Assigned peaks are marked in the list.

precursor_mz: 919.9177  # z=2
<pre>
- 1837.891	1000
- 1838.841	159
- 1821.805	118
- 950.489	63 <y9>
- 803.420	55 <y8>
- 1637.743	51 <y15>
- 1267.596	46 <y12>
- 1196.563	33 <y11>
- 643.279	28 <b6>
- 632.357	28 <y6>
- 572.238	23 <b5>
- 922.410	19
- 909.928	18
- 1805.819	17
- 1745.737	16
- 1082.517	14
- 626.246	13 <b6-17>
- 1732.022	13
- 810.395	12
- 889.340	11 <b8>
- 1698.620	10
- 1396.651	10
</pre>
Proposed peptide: SNQNQADMFGNTDAVVK
ID confidence: very likely, 90%
Mass error: -3.1 ppm
Intensity explained: 20%
Organism: Periconia digitata

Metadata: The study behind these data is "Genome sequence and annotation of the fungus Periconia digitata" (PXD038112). Organism of origin: Periconia digitata. Experimental condition: strain: Y3 (CNCM I-4278); material: mycelium. Digest: trypsin. The spectra were recorded on timsTOF Pro.